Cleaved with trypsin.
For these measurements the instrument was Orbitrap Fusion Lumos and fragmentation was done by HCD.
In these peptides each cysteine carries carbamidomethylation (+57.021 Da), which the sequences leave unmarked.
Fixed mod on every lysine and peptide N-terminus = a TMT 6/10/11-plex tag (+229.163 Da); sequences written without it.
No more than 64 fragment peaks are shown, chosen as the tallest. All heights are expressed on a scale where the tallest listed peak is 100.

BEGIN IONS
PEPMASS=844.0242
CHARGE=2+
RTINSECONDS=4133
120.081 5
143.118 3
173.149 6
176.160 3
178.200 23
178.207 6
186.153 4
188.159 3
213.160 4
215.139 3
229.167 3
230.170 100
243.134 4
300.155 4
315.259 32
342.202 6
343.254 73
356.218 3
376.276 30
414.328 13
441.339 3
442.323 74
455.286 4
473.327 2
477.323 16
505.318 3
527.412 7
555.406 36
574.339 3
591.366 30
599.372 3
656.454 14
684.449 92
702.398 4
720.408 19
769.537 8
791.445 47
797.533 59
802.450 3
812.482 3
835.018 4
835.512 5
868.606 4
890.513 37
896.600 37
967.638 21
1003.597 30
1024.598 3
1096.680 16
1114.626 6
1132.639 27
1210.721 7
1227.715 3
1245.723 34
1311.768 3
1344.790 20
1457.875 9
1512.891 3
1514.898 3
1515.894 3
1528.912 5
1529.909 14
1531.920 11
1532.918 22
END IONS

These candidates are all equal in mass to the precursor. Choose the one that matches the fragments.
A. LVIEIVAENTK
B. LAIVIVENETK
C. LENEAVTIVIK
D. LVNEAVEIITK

Answer A: LVIEIVAENTK.

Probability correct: 99%
Ions assigned: 213.16 is internal VI, 215.14 is internal IE-CO, 230.17 is whole tag, 243.13 is internal IE, 300.16 is internal VAE, 315.26 is a1, 342.20 is internal VIE, 343.25 is b1, 356.22 is internal IEI, 376.28 is y1, 414.33 is a2, 442.32 is b2, 455.29 is internal VIEI, 477.32 is y2, 527.41 is a3, 555.41 is b3, 574.34 is y3-NH3, 591.37 is y3, 656.45 is a4, 684.45 is b4, 702.40 is y4-H2O, 720.41 is y4, 769.54 is a5, 791.45 is y5, 797.53 is b5, 835.02 is precursor-H2O++, 835.51 is precursor-NH3++, 868.61 is a6, 890.51 is y6, 896.60 is b6, 967.64 is b7, 1003.60 is y7, 1096.68 is b8, 1114.63 is y8-H2O, 1132.64 is y8, 1210.72 is b9, 1227.72 is y9-H2O, 1245.72 is y9, 1311.77 is b10, 1344.79 is y10